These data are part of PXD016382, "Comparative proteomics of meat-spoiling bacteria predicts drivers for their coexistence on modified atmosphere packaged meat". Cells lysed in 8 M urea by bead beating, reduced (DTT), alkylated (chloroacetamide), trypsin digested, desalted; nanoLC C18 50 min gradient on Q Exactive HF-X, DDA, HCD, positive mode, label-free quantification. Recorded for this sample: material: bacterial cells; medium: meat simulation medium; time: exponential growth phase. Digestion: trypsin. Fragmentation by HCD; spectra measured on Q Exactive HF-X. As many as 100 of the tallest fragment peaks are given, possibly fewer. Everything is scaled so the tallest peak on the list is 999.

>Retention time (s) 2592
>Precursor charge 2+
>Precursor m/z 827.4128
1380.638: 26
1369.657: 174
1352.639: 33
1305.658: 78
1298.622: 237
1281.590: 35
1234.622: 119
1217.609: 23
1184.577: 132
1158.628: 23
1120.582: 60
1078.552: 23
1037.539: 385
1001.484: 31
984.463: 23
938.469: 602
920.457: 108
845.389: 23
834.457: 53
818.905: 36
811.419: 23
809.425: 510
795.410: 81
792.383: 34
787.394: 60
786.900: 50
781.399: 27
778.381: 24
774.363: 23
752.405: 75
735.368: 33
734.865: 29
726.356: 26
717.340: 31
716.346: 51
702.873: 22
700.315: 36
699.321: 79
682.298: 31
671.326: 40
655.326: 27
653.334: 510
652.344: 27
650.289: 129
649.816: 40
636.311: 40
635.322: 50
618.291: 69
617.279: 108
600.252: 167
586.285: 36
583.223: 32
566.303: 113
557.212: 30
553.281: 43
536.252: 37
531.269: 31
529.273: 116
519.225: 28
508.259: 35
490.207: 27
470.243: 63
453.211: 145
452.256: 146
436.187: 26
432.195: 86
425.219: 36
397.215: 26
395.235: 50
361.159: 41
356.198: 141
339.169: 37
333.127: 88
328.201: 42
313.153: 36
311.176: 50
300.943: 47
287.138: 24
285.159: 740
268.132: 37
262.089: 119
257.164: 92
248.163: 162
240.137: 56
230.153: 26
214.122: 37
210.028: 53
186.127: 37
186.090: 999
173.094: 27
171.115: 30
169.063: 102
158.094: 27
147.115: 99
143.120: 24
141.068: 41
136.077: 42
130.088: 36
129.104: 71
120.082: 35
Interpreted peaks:
  147.115 y1 +K
  248.163 y2 +T
  395.235 y3 +F
  452.256 y4 +G
  566.303 y5 +N
  653.334 y6 +S
  752.405 y7 +V
  809.425 y8 +G
  938.469 y9 +E
  1037.539 y10 +V
  1184.577 y11 +M(+15.99)
  1298.622 y12 +N
  649.816 y12 2+
  1369.657 y13 +A
  734.865 y14 2+ +V
  186.090 b2 +AN
  285.159 b3 +V
  356.198 b4 +A
  470.243 b5 +N
  617.279 b6 +M(+15.99)
  716.346 b7 +V
  845.389 b8 +E
  1001.484 b10 +GV
  129.104 y1-H2O
  130.088 y1-NH3
  230.153 y2-H2O
  635.322 y6-H2O
  636.311 y6-NH3
  920.457 y9-H2O
  1120.582 y11-CH4SO
  1234.622 y12-CH4SO
  1281.590 y12-NH3
  1305.658 y13-CH4SO
  1352.639 y13-NH3
  702.873 y14-CH4SO 2+
  726.356 y14-NH3 2+
  169.063 b2-NH3
  268.132 b3-NH3
  339.169 b4-NH3
  453.211 b5-NH3
  553.281 b6-CH4SO
  600.252 b6-NH3
  699.321 b7-NH3
  781.399 b8-CH4SO
  984.463 b10-NH3
  158.094 a2
  257.164 a3
  328.201 a4
  795.410 precursor-CH4SO 2+
  143.120 VA-CO internal
  171.115 VA internal
  186.127 NV-CO internal
  214.122 NV internal
  262.089 NM(+15.99) internal
  333.127 ANM(+15.99) internal
  361.159 NM(+15.99)V internal
  432.195 VANM(+15.99) internal
  120.082 imm F
  735.368 y14 2+ 13C
Proposed peptides:
  ANVANM(+15.99)VEGVSNGFTK (0.99)
Mods: oxidation on M6 | Calculated monoisotopic mass: 1652.7828 Da | Intensity explained: 82% | Cleavages seen: 14 of 15 | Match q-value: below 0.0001 | Order not fixed by the main ion series: A1-N2